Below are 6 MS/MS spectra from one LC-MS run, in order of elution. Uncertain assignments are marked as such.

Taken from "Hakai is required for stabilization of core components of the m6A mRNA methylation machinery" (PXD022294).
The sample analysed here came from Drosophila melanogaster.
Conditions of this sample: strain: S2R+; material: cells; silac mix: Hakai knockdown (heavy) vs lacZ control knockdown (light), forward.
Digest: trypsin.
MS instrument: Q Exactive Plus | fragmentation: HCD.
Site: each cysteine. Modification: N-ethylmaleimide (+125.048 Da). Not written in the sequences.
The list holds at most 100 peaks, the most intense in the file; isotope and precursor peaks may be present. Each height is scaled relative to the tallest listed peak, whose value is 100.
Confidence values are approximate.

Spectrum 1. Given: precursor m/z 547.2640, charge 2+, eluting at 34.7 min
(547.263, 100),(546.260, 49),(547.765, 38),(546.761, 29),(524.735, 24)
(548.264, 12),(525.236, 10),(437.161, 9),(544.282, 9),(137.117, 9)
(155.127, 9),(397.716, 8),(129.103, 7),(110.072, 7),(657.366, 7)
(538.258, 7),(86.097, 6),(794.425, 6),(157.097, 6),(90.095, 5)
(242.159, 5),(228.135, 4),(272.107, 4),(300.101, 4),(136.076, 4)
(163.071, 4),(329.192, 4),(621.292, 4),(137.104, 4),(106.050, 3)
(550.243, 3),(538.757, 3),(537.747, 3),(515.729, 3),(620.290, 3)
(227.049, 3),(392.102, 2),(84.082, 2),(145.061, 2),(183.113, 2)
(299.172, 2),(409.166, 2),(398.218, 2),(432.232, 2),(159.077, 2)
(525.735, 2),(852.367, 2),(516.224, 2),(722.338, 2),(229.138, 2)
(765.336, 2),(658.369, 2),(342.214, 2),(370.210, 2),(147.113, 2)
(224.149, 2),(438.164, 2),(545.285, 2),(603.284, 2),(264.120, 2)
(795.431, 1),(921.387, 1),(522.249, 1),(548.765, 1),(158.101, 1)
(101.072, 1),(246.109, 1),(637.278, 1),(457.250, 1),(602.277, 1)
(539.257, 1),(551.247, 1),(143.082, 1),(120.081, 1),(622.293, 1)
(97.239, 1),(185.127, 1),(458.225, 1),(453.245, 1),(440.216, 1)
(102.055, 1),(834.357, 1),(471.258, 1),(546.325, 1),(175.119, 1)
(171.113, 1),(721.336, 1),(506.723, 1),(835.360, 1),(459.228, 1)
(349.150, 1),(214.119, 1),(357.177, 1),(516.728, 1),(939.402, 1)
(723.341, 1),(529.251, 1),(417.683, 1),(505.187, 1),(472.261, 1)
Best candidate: CAHLSQSSK(+8) (confident, 99%)
PTMs: a heavy SILAC label on K9
Theoretical neutral mass: 1092.5113 Da
Protein's organism: Drosophila melanogaster
Ions assigned:
86.097  imm(L/I)
101.072  imm(Q)
110.072  imm(H)
137.117  y1-H2O
155.127  y1
224.149  y2-H2O
242.159  y2
272.107  a2
300.101  b2
329.192  y3
397.716  y7 2+
398.218  y7 2+ isotope
409.166  a3
417.683  b7-H2O 2+
437.161  b3
438.164  b3 isotope
457.250  y4
522.249  a4
538.258  prec-H2O 2+
538.757  prec-H2O 2+ isotope
539.257  prec-H2O 2+ 2nd isotope
544.282  y5
545.285  y5 isotope
547.263  prec 2+
547.765  prec 2+ isotope
548.264  prec 2+ 2nd isotope
548.765  prec 2+ 3rd isotope
550.243  b4
551.247  b4 isotope
637.278  b5
657.366  y6
658.369  y6 isotope
765.336  b6
794.425  y7
795.431  y7 isotope
834.357  b7-H2O
835.360  b7-H2O isotope
852.367  b7
921.387  b8-H2O
939.402  b8

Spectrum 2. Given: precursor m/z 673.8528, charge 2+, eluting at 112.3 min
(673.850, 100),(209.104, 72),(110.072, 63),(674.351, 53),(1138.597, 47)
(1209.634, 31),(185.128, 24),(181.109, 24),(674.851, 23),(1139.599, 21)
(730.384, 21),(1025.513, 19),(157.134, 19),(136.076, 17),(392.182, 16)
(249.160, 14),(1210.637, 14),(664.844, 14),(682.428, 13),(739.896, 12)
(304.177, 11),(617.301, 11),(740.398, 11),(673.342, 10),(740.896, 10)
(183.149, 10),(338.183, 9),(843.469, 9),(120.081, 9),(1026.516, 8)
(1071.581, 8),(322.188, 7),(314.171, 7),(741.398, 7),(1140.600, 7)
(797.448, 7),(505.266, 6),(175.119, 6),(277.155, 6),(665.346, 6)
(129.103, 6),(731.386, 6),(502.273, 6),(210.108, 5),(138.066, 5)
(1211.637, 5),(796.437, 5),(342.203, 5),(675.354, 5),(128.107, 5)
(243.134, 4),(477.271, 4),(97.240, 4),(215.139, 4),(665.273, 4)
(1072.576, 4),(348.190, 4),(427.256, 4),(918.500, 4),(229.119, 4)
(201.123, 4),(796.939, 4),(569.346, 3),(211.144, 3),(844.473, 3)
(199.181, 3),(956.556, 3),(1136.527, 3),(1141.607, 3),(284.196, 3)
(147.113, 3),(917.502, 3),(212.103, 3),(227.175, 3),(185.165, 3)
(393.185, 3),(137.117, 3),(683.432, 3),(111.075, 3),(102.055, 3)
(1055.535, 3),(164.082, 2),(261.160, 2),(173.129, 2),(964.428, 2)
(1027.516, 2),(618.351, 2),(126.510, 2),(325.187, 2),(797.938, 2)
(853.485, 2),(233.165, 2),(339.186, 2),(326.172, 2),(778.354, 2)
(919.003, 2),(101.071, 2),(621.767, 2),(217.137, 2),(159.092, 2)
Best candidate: HALCDIWVVR(+10) (confident, 99%)
PTMs: a heavy SILAC label on R10
Theoretical neutral mass: 1345.6840 Da
Protein's organism: Drosophila melanogaster
Ions assigned:
110.072  imm(H)
111.075  imm(H) isotope
159.092  imm(W)
181.109  a2
185.128  y1
201.123  internal DI-CO
209.104  b2
210.108  b2 isotope
229.119  internal DI
284.196  y2
304.177  b3-H2O
322.188  b3
569.346  y4
664.844  prec-H2O 2+
665.273  b5
665.346  prec-H2O 2+ isotope
673.850  prec 2+
674.351  prec 2+ isotope
674.851  prec 2+ 2nd isotope
675.354  prec 2+ 3rd isotope
682.428  y5
683.432  y5 isotope
778.354  b6
797.448  y6
964.428  b7
1025.513  y7
1026.516  y7 isotope
1027.516  y7 2nd isotope
1138.597  y8
1139.599  y8 isotope
1140.600  y8 2nd isotope
1141.607  y8 3rd isotope
1209.634  y9
1210.637  y9 isotope
1211.637  y9 2nd isotope

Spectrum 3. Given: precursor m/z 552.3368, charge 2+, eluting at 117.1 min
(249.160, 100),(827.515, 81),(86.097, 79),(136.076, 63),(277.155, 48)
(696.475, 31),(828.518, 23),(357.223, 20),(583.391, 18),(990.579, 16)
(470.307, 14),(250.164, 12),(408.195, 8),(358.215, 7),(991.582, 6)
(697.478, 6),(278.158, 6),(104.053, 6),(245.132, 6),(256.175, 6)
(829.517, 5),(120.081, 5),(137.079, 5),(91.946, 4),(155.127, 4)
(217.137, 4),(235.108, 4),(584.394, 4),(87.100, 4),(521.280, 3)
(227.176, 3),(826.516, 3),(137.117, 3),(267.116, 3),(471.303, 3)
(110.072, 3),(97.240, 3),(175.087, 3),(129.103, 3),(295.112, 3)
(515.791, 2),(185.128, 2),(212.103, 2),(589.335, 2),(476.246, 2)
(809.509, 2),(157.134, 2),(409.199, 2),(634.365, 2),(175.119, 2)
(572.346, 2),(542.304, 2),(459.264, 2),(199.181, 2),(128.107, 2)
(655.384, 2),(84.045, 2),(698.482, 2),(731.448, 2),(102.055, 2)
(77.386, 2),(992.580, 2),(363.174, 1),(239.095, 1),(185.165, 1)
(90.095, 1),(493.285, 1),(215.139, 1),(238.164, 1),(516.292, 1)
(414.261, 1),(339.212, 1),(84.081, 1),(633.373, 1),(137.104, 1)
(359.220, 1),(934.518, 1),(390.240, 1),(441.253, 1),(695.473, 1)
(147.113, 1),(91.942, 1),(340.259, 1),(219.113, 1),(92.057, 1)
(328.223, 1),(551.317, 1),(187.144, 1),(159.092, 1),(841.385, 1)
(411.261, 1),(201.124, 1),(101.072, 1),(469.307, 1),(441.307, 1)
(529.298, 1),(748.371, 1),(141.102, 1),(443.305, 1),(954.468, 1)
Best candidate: LYMLLITTK(+8) (confident, 99%)
PTMs: a heavy SILAC label on K9
Theoretical neutral mass: 1102.6552 Da
Protein's organism: Drosophila melanogaster
Ions assigned:
86.097  imm(L/I)
87.100  imm(L/I) isotope
104.053  imm(M)
136.076  imm(Y)
137.079  imm(Y) isotope
137.117  y1-H2O
155.127  y1
187.144  internal IT-CO
199.181  internal LL-CO
215.139  internal IT
217.137  internal ML-CO
227.176  internal LL
238.164  y2-H2O
245.132  internal ML
249.160  a2
250.164  a2 isotope
256.175  y2
267.116  internal YM-CO
277.155  b2
278.158  b2 isotope
295.112  internal YM
328.223  internal LIT
339.212  y3-H2O
340.259  internal LLI
357.223  y3
358.215  internal MLL
359.220  internal MLL isotope
408.195  b3
409.199  b3 isotope
414.261  y7 2+
441.307  internal LLIT
470.307  y4
471.303  internal MLLI
493.285  a4
521.280  b4
583.391  y5
584.394  y5 isotope
634.365  b5
696.475  y6
697.478  y6 isotope
698.482  y6 2nd isotope
809.509  y7-H2O
827.515  y7
828.518  y7 isotope
829.517  y7 2nd isotope
990.579  y8
991.582  y8 isotope
992.580  y8 2nd isotope

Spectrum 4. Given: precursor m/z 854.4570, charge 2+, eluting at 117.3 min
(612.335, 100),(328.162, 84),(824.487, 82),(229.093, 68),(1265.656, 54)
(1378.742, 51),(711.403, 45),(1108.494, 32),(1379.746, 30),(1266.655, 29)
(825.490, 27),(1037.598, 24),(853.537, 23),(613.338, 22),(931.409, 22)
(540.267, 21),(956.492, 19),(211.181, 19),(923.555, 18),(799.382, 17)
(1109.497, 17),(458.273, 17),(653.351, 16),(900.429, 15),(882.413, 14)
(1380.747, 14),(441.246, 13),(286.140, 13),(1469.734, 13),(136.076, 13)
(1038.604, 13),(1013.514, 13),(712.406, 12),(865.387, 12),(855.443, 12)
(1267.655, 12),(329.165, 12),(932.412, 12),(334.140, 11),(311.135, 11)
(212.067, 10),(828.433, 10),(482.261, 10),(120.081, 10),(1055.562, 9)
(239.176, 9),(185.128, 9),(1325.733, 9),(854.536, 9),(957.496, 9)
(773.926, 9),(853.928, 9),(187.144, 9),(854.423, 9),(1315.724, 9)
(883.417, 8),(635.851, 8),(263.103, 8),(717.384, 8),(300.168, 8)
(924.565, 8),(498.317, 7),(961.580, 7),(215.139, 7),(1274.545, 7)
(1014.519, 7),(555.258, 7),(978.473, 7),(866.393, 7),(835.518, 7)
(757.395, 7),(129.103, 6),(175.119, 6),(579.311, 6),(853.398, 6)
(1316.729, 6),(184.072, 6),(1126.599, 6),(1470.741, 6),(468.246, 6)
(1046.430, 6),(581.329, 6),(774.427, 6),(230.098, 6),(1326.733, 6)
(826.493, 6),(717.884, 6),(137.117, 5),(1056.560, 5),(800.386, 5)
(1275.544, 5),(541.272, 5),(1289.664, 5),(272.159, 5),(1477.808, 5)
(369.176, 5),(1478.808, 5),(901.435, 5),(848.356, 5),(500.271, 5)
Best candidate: (+26)-VIGEDLVQANNAPSVR (probable, 85%)
PTMs: an acetaldehyde adduct on the N-terminus
Theoretical neutral mass: 1706.8951 Da
Protein's organism: Drosophila melanogaster
Ions assigned:
175.119  y1
211.181  a2
239.176  b2
441.246  y4-NH3
458.273  y4
540.267  b5
541.272  b5 isotope
653.351  b6
757.395  y7
828.433  y8
956.492  y9
957.496  y9 isotope
1055.562  y10
1056.560  y10 isotope
1265.656  y12-H2O
1266.655  y12-H2O isotope
1267.655  y12-H2O 2nd isotope
1469.734  y14
1470.741  y14 isotope

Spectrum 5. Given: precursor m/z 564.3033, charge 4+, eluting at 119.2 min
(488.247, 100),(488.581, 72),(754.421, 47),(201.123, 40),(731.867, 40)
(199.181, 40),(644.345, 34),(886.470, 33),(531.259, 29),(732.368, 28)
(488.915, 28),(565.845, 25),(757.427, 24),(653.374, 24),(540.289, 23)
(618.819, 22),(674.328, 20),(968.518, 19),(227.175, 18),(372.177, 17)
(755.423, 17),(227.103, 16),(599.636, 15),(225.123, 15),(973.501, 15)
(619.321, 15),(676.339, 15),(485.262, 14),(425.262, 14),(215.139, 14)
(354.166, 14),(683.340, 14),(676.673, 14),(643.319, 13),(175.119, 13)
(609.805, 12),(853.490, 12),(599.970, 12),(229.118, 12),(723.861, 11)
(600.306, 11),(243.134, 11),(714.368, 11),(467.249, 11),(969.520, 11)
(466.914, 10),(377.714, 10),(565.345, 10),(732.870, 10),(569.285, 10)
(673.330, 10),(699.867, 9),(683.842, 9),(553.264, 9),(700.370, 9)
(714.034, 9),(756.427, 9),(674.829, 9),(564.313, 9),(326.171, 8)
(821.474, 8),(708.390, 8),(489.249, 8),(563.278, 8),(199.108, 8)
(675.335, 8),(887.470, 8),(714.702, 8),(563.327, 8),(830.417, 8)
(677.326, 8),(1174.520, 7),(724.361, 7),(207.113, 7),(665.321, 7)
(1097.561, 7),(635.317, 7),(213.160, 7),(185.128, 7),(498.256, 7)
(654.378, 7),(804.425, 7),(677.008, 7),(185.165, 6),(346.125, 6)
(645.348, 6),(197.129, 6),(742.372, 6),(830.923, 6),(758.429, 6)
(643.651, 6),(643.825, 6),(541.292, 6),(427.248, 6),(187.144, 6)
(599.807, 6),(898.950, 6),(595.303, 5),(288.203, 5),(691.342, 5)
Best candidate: ILVMHGGLFSTEDVTLDHIR picked at isotope +1 (probable, 90%)
PTMs: none
Theoretical neutral mass: 2252.1623 Da
Protein's organism: Drosophila melanogaster
Ions assigned:
175.119  y1
199.181  a2
227.175  b2
288.203  y2
346.125  internal TED
377.714  y6 2+
425.262  y3
427.248  y7 2+
540.289  y4
541.292  y4 isotope
599.636  y16 3+
599.807  y10 2+
599.970  y16 3+ isotope
600.306  y16 3+ 2nd isotope
643.319  y11 2+
643.825  y11 2+ isotope
653.374  y5
654.378  y5 isotope
676.339  y18 3+
676.673  y18 3+ isotope
677.008  y18 3+ 2nd isotope
708.390  b7
714.034  y19 3+
714.368  y19 3+ isotope
714.702  y19 3+ 2nd isotope
754.421  y6
755.423  y6 isotope
756.427  y6 2nd isotope
821.474  b8
830.417  y15 2+
830.923  y15 2+ isotope
853.490  y7
898.950  y16 2+
968.518  y8
969.520  y8 isotope
1097.561  y9

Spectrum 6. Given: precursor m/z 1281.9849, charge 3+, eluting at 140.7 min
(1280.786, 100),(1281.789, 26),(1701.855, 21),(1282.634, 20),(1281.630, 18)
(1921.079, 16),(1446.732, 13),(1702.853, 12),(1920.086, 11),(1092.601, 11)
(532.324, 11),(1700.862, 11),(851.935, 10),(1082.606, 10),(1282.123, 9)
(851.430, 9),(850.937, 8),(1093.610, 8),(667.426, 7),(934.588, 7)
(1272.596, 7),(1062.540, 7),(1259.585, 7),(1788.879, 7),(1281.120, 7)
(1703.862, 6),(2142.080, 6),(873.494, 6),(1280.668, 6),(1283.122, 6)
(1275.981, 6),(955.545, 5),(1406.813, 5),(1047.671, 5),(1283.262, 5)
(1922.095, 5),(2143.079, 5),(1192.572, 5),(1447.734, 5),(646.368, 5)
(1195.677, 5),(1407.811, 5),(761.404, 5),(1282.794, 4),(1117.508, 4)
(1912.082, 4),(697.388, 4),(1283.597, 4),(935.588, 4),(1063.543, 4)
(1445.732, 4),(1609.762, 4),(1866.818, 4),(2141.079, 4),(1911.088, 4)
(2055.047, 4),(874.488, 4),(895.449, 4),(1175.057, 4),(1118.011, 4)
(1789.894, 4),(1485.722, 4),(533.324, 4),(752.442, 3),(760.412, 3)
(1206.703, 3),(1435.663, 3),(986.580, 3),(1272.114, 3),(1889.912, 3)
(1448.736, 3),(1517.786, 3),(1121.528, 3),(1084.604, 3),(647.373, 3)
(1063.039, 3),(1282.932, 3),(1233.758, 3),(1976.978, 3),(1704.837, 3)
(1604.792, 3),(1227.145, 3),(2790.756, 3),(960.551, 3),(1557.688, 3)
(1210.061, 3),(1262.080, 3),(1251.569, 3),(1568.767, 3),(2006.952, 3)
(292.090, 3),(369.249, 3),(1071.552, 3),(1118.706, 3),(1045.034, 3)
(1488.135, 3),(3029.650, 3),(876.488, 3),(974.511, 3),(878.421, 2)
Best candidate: LGGAVLRPAVLANSSGSN(deam)NSSTSPSAGEDSALLNNPFLR picked at isotope +2 (possible, 40%); or LGGAVLRPAVLANSSGSNN(deam)SSTSPSAGEDSALLNNPFLR picked at isotope +2 (possible, 40%); or LGGAVLRPAVLANSSGSNNSSTSPSAGEDSALLN(deam)NPFLR picked at isotope +2 (unlikely, 5%)
Protein's organism: Drosophila melanogaster
Ions assigned, assuming the first:
532.324  y4
533.324  y4 isotope
646.368  y5
647.373  y5 isotope
667.426  b7
760.412  y6
850.937  y16 2+
873.494  y7
934.588  b10
935.588  b10 isotope
986.580  y8
1047.671  b11
1062.540  b23-H2O 2+
1063.039  b23-H2O 2+ isotope
1063.543  b23-H2O 2+ 2nd isotope
1071.552  b23 2+
1118.706  b12
1210.061  y24-NH3 2+
1262.080  y25 2+
1406.813  b15
1407.811  b15 isotope
1445.732  y13
1446.732  y13 isotope
1447.734  y13 2nd isotope
1448.736  y13 3rd isotope
1700.862  y16
1701.855  y16 isotope
1702.853  y16 2nd isotope
1703.862  y16 3rd isotope
2055.047  b22
2142.080  b23
2143.079  b23 isotope